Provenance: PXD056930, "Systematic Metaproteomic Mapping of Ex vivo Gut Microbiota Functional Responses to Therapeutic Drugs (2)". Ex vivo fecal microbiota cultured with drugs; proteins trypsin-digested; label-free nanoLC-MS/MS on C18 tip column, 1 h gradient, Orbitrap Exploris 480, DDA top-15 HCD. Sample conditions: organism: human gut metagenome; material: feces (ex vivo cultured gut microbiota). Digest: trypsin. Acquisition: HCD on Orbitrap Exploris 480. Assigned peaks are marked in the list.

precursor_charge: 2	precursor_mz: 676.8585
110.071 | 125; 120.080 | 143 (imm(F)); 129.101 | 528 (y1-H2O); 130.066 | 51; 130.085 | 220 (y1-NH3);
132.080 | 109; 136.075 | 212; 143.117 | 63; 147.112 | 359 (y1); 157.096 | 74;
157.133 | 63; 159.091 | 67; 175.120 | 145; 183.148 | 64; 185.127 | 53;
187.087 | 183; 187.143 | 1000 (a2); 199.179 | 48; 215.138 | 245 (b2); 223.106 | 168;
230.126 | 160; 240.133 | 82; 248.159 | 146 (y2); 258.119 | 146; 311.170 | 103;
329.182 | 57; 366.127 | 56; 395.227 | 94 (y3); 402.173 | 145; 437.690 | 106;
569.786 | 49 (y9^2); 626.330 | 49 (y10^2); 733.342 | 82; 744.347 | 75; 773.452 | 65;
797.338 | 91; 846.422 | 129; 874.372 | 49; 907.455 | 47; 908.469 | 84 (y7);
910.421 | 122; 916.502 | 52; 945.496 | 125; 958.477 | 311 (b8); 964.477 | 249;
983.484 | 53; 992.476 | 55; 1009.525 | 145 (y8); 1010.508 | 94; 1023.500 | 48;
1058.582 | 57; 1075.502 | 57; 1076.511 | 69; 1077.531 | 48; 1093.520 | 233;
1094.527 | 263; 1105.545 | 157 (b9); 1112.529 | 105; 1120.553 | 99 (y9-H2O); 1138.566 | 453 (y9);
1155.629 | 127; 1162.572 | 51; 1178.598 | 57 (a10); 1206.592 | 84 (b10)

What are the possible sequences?
TIETLREDFTK
Confidence: very strong, 99%

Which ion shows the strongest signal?
What appears at m/z 187.143 is a2, namely the first 2 residues (TI), charge 1+, minus CO.

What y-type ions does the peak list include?
y1, y2, y3, y7, y8, y9 and y10.

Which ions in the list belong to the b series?
b2, b8, b9 and b10.

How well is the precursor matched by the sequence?
The deviation from the calculated m/z of 676.8564 is +3.0 ppm.